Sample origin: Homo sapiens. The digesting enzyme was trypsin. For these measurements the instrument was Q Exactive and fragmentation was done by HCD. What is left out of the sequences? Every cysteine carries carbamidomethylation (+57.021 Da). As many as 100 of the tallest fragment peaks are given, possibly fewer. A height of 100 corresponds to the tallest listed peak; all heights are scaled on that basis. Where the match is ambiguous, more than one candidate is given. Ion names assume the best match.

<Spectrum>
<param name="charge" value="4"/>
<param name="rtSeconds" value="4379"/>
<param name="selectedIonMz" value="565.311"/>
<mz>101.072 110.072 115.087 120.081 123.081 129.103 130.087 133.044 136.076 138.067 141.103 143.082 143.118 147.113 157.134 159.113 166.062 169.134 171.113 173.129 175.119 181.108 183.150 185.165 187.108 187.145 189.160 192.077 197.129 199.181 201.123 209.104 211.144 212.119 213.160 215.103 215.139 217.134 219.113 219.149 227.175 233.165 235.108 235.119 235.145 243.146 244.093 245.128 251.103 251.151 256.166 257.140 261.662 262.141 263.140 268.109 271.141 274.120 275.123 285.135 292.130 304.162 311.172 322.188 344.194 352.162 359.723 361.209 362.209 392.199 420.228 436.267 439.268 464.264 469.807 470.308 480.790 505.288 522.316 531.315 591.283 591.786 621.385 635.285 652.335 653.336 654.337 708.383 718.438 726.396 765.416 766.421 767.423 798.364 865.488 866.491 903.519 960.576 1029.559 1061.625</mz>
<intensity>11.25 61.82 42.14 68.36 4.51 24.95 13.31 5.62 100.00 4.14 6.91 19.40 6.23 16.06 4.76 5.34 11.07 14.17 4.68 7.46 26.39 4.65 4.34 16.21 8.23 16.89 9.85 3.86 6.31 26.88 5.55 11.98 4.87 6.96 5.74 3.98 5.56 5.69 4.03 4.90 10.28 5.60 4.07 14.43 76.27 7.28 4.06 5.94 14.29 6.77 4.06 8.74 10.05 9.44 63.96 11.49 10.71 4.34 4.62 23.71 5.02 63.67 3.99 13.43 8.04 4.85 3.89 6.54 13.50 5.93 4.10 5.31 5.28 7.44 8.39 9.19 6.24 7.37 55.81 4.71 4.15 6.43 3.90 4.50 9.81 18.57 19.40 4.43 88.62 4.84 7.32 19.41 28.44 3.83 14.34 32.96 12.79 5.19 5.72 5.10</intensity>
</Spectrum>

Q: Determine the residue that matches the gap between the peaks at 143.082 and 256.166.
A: The observed gap, 113.084, agrees with the residue mass of leucine or isoleucine (L/I), 113.084.

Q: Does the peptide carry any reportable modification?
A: Yes, this peptide carries a diglycine remnant of ubiquitin on K13.

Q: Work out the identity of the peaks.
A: y1 at 175.119, y4 at 522.316, y4++ at 261.662, y5 at 621.385, y6 at 718.438, y6++ at 359.723, y7 at 960.576, y7++ at 480.790, y8 at 1061.625, y8++ at 531.315, b2 at 143.082, b3 at 256.166, b5 at 464.264, b7 at 708.383, y4-NH3 at 505.288, a2 at 115.087, a5 at 436.267, int. LAH at 322.188, int. PFF at 392.199, int. K(gg)PV at 439.268, int. PFFQD at 635.285, Q immonium at 101.072, H immonium at 110.072, F immonium at 120.081

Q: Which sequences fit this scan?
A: AALAHPFFQDVTK(gg)PVPHLR 0.99

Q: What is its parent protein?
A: Cyclin-dependent kinase 2 (CDK2, P24941), residues 279 to 297.

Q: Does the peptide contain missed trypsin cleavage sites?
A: Count: 0.